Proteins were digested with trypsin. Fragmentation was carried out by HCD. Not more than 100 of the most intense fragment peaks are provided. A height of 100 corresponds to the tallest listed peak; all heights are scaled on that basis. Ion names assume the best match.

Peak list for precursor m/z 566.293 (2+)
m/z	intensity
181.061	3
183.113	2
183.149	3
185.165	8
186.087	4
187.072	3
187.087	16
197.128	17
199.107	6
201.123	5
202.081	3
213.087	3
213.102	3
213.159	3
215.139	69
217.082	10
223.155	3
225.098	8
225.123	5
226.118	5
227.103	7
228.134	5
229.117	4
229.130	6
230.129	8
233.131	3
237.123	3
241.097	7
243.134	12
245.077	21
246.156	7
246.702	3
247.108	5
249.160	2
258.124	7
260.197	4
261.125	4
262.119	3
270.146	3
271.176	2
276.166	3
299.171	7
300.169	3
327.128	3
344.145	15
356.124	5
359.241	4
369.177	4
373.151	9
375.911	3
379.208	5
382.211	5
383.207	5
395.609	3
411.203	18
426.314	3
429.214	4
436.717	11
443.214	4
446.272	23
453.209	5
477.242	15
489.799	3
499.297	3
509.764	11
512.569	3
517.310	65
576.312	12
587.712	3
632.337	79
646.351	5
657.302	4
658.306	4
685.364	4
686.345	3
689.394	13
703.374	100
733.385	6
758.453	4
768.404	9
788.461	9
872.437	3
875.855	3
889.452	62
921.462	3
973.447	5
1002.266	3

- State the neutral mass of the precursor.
  In daltons, 1130.571, from (m/z − 1.00728) × 2.

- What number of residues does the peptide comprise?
  Number of residues: 10.

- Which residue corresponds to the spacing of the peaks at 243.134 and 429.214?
  The step is 186.080; tryptophan (W) has residue mass 186.079 and matches it.

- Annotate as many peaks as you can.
  246.156 = y2; 359.241 = y3; 446.272 = y4; 517.310 = y5; 632.337 = y6; 703.374 = y7; 889.452 = y8; 243.134 = b2; 429.214 = b3; 229.130 = y2-NH3; 499.297 = y5-H2O; 685.364 = y7-H2O; 686.345 = y7-NH3; 436.717 = y8-NH3²⁺; 225.123 = b2-H2O; 411.203 = b3-H2O; 215.139 = a2; 183.113 = internal-SI-H2O; 187.072 = internal-AD; 201.123 = internal-SI; 230.129 = internal-WA-CO; 258.124 = internal-WA; 300.169 = internal-LW; 373.151 = internal-WAD

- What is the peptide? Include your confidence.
  ELWADASIAR 99%

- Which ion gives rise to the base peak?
  mz=703.374; ion=y7; description=the last 7 residues (ADASIAR), charge 1+